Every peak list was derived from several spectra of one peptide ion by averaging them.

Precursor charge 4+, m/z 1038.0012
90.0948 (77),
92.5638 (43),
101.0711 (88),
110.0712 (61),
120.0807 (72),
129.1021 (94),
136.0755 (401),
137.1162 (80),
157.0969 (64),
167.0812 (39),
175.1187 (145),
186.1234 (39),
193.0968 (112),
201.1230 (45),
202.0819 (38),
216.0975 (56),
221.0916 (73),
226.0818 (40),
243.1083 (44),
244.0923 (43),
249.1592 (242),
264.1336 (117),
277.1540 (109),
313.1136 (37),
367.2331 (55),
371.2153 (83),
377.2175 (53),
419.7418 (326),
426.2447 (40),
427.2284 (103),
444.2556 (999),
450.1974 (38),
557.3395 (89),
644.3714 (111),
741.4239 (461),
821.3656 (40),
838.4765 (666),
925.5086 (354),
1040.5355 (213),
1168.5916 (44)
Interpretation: IYTNAEELVGKPFRDLGEVSGDSCQASNQDSPPSIPTAR
How sure: 90%
Not ruled out: -
PTMs: none | Explained intensity: 87% | Bond coverage: 11 of 38 | Protein match: Outer membrane lipoprotein RcsF (rcsF, P69411) | Location: 51-89 | Protein's organism: Escherichia coli
Peak assignments:
ion	m/z
Q immonium	101.07
F immonium	120.08
internal VG-28	129.10
Y immonium	136.08
internal VG	157.10
y1	175.12
internal GK	186.12
internal SI	201.12
internal SN	202.08
internal TN	216.10
internal NQ	243.11
internal QD	244.09
a2	249.16
b2	277.15
y7^2	371.22
y8^2	419.74
y4-18	426.24
y4-17	427.23
y4	444.26
internal YTNA	450.20
y5	557.34
y6	644.37
y7	741.42
b7	821.37
y8	838.48
y9	925.51
y10	1040.54
y11	1168.59

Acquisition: Material from Escherichia coli was analysed. Precursors were fragmented using HCD.